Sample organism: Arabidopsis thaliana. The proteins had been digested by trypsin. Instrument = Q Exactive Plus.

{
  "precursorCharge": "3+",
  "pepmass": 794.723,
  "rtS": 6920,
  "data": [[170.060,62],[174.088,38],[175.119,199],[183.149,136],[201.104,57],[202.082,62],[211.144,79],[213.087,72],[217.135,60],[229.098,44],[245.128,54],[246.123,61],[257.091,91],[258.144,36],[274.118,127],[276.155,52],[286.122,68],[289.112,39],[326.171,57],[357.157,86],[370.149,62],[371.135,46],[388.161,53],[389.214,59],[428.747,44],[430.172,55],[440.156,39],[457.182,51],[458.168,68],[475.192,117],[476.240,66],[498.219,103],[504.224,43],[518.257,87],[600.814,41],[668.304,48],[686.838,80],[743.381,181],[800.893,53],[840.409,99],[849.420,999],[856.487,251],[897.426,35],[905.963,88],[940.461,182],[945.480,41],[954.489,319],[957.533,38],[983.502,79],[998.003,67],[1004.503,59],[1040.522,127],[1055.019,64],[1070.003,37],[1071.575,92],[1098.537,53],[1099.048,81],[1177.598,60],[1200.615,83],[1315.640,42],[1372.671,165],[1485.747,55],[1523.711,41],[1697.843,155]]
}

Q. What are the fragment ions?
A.
m/z 175.119: y1
m/z 389.214: y3
m/z 518.257: y4
m/z 856.487: y7
m/z 428.747: y7++
m/z 957.533: y8
m/z 1071.575: y9
m/z 1200.615: y10
m/z 600.814: y10++
m/z 1315.640: y11
m/z 1372.671: y12
m/z 686.838: y12++
m/z 1485.747: y13
m/z 743.381: y13++
m/z 800.893: y14++
m/z 1697.843: y15
m/z 849.420: y15++
m/z 905.963: y16++
m/z 954.489: y17++
m/z 998.003: y18++
m/z 1055.019: y19++
m/z 1098.537: y20++
m/z 274.118: b2
m/z 388.161: b3
m/z 475.192: b4
m/z 840.409: y15-H2O++
m/z 945.480: y17-H2O++
m/z 370.149: b3-H2O
m/z 371.135: b3-NH3
m/z 457.182: b4-H2O
m/z 458.168: b4-NH3
m/z 668.304: b6-NH3
m/z 246.123: a2
m/z 174.088: SN-CO internal
m/z 183.149: PL-CO internal
m/z 202.082: SN internal
m/z 211.144: PL internal
m/z 213.087: PD internal
m/z 258.144: KE internal
m/z 289.112: SNS internal
m/z 326.171: LPD internal
m/z 498.219: PDLGD internal
m/z 1099.048: y20++ 13C

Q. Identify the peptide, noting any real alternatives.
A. WSNSPLPDLGDENTPLKEVDR 0.99